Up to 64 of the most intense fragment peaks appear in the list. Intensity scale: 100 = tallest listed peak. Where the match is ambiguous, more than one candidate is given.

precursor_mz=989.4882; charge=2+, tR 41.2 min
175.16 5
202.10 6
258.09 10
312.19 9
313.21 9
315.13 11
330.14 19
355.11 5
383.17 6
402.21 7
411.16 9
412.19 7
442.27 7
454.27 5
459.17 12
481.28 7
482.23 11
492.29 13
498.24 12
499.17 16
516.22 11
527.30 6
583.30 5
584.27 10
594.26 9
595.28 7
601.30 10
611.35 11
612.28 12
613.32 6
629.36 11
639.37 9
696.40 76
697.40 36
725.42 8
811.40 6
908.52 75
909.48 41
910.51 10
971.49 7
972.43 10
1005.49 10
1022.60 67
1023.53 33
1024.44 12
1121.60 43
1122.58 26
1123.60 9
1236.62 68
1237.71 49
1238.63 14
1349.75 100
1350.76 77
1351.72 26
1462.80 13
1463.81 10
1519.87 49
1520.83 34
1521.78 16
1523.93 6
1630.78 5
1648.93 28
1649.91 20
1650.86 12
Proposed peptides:
* NSQEGILDVNPDGFGFLR, firm, 99%
Modified residues: none
Calculated mass: 1976.9592 Da
Error: +1.3 ppm
Intensity explained: 81%
Cleavages seen: 14 of 17
Observed mass: 1976.962 Da
Stretches of unproven order: N1-S2, G15-L17
Peak labels:
y12 1349.75
y12 M+1 1350.76
y6 696.40
y8 908.52
y11 1236.62
y9 1022.60
y11 M+1 1237.71
y14 1519.87
y10 1121.60
y8 M+1 909.48
y6 M+1 697.40
y14 M+1 1520.83
y9 M+1 1023.53
y15 1648.93
y10 M+1 1122.58
y15 M+1 1649.91
b3 330.14
b5-NH3 499.17
y4 492.29
y13 1462.80
b4 459.17
b6-NH3 612.28
b5-H2O 498.24
b5 516.22
b6-H2O 611.35
b6 629.36
y9-NH3 1005.49
a6 601.30
y13 M+1 1463.81
b3-H2O 312.19
y5 639.37
b7-NH3 725.42
b4-NH3 442.27
y7 811.40
b2 202.10
b6-NH3 M+1 613.32
y1 175.16
y15-H2O 1630.78

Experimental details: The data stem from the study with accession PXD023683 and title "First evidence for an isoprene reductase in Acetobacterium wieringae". Sample conditions: organism: enrichment culture (Acetobacterium wieringae and Comamonas sp.); material: cells; medium: H2/bicarbonate minimal medium; treatment: no isoprene; time: 10 days. For digestion, trypsin was used. Acquired on Orbitrap Fusion Lumos with HCD. Fragments were measured at unit resolution, so match them within 0.5 m/z.